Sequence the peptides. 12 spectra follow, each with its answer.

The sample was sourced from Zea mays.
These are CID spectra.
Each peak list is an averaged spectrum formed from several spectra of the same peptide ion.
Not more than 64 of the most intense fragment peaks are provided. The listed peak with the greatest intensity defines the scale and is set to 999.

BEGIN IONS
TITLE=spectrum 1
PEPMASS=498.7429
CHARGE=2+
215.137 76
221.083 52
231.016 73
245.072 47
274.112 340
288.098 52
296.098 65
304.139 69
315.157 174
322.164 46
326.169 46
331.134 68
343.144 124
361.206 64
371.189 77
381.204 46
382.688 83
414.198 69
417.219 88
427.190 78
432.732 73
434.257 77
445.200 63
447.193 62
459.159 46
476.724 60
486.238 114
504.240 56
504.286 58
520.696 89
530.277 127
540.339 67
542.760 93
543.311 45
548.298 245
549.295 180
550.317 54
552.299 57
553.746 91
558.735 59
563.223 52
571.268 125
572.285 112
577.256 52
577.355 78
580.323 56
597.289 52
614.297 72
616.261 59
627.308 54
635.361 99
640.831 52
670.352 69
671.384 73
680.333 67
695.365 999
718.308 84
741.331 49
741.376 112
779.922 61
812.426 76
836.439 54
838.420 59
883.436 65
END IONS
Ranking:
1. DWFNSLSK, 0.90
Peak annotations: y4 434.257 | y5 548.298 | y6 695.365 | b4 563.223 | y4-NH3 417.219 | y5-H2O 530.277 | y7-NH3++ 432.732 | a2 274.112 | y5 M+1 549.295

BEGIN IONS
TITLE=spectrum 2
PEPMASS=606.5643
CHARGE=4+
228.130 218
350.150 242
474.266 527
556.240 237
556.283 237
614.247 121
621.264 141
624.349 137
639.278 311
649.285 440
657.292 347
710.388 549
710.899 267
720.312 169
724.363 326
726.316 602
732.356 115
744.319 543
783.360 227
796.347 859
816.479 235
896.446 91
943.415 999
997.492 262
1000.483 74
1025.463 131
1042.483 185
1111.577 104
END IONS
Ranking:
1. EHAFATSPYPVILTLEDHLNR, 0.90
Peak annotations: y6 783.360 | y7 896.446 | y8 997.492 | y12++ 710.388 | b5 556.240 | b6 657.292 | b7 744.319 | b6-H2O 639.278 | b7-H2O 726.316 | y12++ M+1 710.899

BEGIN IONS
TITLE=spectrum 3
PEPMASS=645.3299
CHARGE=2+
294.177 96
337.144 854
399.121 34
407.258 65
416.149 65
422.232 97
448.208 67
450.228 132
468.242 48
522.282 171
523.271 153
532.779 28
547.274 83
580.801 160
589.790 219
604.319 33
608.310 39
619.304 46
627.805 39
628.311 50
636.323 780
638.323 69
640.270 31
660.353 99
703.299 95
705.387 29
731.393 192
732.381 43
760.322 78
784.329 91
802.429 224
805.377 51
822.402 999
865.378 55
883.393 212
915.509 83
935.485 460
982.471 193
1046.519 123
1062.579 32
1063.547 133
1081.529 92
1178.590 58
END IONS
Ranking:
1. EPQLWNDIFK, 0.99
Peak annotations: y2 294.177 | y3 407.258 | y4 522.282 | y5 636.323 | y6 822.402 | y7 935.485 | y8 1063.547 | y9++ 580.801 | b4 468.242 | b7 883.393 | y5-NH3 619.304 | y6-NH3 805.377 | y8-NH3 1046.519 | y8-H2O++ 523.271 | b3-H2O 337.144 | b4-H2O 450.228 | b7-H2O 865.378 | int WND 416.149

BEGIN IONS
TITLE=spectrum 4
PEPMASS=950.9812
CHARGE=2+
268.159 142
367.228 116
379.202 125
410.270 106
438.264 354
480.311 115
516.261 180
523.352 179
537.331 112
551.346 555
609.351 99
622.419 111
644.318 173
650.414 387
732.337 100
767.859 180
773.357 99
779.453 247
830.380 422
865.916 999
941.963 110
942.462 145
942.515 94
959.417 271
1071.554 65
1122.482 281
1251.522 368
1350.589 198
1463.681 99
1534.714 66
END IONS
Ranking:
1. GLPVALVEYEGEQHGFR, 0.99
Peak annotations: y3 379.202 | y4 516.261 | y5 644.318 | y6 773.357 | y7 830.380 | y8 959.417 | y9 1122.482 | y10 1251.522 | y11 1350.589 | y12 1463.681 | y12++ 732.337 | y13 1534.714 | y13++ 767.859 | y15++ 865.916 | b3 268.159 | b4 367.228 | b5 438.264 | b6 551.346 | b7 650.414 | b8 779.453 | b9 942.515 | b10 1071.554 | a5 410.270 | a6 523.352 | a7 622.419 | prec-H2O++ 941.963 | prec-NH3++ 942.462 | int PVALV 480.311 | int PVALVE 609.351

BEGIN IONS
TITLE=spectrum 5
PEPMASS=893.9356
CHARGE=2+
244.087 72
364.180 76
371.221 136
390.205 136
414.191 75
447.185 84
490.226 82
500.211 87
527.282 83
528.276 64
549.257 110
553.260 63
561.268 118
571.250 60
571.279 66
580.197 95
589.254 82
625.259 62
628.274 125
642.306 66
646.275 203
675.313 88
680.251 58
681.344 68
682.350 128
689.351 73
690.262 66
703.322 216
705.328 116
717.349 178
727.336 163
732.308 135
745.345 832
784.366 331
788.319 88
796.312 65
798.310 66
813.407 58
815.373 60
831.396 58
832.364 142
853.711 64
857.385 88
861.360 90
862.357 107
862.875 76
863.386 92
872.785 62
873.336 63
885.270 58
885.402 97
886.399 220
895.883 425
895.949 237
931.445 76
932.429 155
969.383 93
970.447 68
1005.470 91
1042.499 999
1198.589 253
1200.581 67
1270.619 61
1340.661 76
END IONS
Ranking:
1. EM(+15.99)GIAAGVPIEPDSQTR, 0.90
Peak annotations: y6 703.322 | y7 832.364 | y9 1042.499 | y10++ 571.279 | y11 1198.589 | y13 1340.661 | b4 447.185 | b6 589.254 | b7 646.275 | b8 745.345 | b5-H2O 500.211 | b6-H2O 571.250 | b7-H2O 628.274 | b8-CH4SO 681.344 | b8-H2O 727.336 | a6 561.268 | a8 717.349 | prec-NH3++ 885.402

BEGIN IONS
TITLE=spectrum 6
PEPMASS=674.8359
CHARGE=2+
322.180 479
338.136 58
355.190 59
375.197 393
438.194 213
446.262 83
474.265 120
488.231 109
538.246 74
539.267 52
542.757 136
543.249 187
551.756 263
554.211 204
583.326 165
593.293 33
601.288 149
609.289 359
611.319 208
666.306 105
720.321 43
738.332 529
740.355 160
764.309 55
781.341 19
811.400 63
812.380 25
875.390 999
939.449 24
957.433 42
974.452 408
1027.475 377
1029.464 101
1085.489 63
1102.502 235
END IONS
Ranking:
1. FVQVHEATDFR, 0.99
Peak annotations: y2 322.180 | y4 538.246 | y5 609.289 | y6 738.332 | y7 875.390 | y7++ 438.194 | y8 974.452 | y9 1102.502 | y9++ 551.756 | y10++ 601.288 | b3 375.197 | b4 474.265 | b5 611.319 | b6 740.355 | b7 811.400 | b9 1027.475 | y6-H2O 720.321 | y8-NH3 957.433 | y9-NH3 1085.489 | y9-H2O++ 542.757 | y9-NH3++ 543.249 | b5-H2O 593.293 | a4 446.262 | a5 583.326 | prec-NH3++ 666.306 | int HEA 338.136

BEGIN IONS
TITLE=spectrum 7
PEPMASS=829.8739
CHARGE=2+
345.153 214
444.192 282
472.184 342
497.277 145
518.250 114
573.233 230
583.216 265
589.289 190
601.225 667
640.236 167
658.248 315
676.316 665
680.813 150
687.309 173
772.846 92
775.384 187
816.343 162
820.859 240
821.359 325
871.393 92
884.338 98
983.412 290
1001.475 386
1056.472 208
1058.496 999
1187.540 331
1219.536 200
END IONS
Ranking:
1. GGGGGWEGPEVSADEVR, 0.99
Peak annotations: y4 518.250 | y5 589.289 | y6 676.316 | y7 775.384 | y9 1001.475 | y10 1058.496 | y11 1187.540 | y12++ 687.309 | y15++ 772.846 | b6 472.184 | b7 601.225 | b8 658.248 | b10 884.338 | b11 983.412 | b7-H2O 583.216 | b8-H2O 640.236 | a6 444.192 | a7 573.233 | prec-H2O++ 820.859 | prec-NH3++ 821.359

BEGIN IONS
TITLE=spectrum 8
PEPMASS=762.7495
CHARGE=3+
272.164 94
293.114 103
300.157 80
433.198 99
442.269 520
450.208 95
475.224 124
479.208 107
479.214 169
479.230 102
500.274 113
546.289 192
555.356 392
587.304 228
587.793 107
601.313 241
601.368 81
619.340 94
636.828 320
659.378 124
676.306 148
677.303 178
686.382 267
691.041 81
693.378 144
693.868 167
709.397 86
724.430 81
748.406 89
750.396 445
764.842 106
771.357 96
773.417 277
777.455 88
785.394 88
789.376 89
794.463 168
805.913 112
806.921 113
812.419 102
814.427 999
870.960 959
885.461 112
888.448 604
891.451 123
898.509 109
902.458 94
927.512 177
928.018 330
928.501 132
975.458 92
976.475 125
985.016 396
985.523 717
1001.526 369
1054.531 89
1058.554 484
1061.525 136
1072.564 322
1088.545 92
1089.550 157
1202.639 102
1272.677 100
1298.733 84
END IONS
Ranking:
1. GLFDLLQNIVLIRDPEDSTK, 0.99
Peak annotations: y4 450.208 | y6 676.306 | y10++ 587.304 | y11 1272.677 | y11++ 636.828 | y12++ 693.378 | y13++ 750.396 | y14++ 814.427 | y15++ 870.960 | y16++ 927.512 | y17++ 985.016 | y18++ 1058.554 | b4 433.198 | b5 546.289 | b6 659.378 | y14-NH3++ 805.913 | b19-H2O++ 1061.525 | y12++ M+1 693.868 | y16++ M+1 928.018 | y17++ M+1 985.523

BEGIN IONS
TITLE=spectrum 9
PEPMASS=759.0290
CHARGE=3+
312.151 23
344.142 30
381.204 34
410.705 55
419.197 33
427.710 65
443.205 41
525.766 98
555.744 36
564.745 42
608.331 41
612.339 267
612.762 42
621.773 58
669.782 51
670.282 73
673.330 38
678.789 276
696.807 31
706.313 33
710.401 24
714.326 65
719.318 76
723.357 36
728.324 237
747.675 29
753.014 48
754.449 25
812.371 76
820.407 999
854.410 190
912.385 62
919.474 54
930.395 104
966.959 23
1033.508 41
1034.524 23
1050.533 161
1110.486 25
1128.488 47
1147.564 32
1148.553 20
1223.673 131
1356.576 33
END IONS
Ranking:
1. EDVVKEDDPTNNVPDNIFSK, 0.99
Peak annotations: y3 381.204 | y5 608.331 | y6 723.357 | y7 820.407 | y7++ 410.705 | y8 919.474 | y9 1033.508 | y10 1147.564 | y12++ 673.330 | b3 344.142 | b4 443.205 | b8 930.395 | b10 1128.488 | b10++ 564.745 | b11++ 621.773 | b12 1356.576 | b12++ 678.789 | b13++ 728.324 | y6-NH3 706.313 | b8-H2O 912.385 | b10-H2O 1110.486 | b10-H2O++ 555.744 | b11-H2O++ 612.762 | b12-H2O++ 669.782 | b12-NH3++ 670.282 | b13-H2O++ 719.318 | prec-H2O+++ 753.014 | int VPD 312.151 | y9 M+1 1034.524 | y10 M+1 1148.553

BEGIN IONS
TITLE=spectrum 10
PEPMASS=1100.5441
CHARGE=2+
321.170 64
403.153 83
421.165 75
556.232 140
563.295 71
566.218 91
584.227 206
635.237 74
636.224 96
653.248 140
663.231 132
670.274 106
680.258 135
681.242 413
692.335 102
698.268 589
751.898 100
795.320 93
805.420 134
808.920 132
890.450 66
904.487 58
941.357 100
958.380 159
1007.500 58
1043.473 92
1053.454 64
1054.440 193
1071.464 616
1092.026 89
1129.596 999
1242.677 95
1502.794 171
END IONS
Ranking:
1. GESFYNPYIPQVLEELSSK, 0.99
Peak annotations: y3 321.170 | y5 563.295 | y6 692.335 | y7 805.420 | y8 904.487 | y10 1129.596 | y11 1242.677 | y13 1502.794 | y13++ 751.898 | y14++ 808.920 | y15++ 890.450 | y17++ 1007.500 | b4 421.165 | b5 584.227 | b6 698.268 | b7 795.320 | b8 958.380 | b9 1071.464 | b4-H2O 403.153 | b5-H2O 566.218 | b6-H2O 680.258 | b6-NH3 681.242 | b8-NH3 941.357 | b9-H2O 1053.454 | b9-NH3 1054.440 | a5 556.232 | a6 670.274 | a9 1043.473

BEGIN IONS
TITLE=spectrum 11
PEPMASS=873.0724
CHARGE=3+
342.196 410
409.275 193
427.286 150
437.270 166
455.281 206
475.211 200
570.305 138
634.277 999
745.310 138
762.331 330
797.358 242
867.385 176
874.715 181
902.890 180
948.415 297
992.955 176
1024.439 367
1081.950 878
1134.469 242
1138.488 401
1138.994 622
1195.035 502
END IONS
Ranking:
1. EVLIDGWFHTGDIGEWQPDGSMK, 0.90
Peak annotations: y6 634.277 | y7 762.331 | y8 948.415 | y10 1134.469 | y16++ 902.890 | y18++ 1024.439 | y19++ 1081.950 | y20++ 1138.488 | y21++ 1195.035 | b3 342.196 | b4 455.281 | b5 570.305 | y7-NH3 745.310 | b4-H2O 437.270 | a4 427.286 | prec-NH3+++ 867.385 | y20++ M+1 1138.994

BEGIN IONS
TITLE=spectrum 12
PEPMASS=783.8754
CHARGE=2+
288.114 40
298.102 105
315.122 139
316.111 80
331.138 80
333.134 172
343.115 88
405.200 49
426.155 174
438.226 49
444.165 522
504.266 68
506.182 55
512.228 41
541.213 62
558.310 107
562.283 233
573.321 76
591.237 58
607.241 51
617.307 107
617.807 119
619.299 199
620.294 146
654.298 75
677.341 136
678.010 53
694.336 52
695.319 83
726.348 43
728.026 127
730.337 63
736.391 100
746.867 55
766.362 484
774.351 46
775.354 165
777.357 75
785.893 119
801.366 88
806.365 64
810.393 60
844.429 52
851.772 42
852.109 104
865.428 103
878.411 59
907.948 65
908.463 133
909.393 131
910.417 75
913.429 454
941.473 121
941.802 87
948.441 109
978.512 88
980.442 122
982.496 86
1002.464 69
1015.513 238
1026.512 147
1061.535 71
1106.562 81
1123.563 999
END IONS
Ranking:
1. EDAQPLFFDVTER, 0.99
Peak annotations: y3 405.200 | y4 504.266 | y5 619.299 | y6 766.362 | y7 913.429 | y8 1026.512 | y9 1123.563 | y9++ 562.283 | b3 316.111 | b4 444.165 | b5 541.213 | b6 654.298 | b7 801.366 | b8 948.441 | y10-H2O++ 617.307 | y10-NH3++ 617.807 | b3-H2O 298.102 | b4-H2O 426.155 | a3 288.114 | prec-NH3++ 775.354 | int DAQ 315.122 | int PLFFD 620.294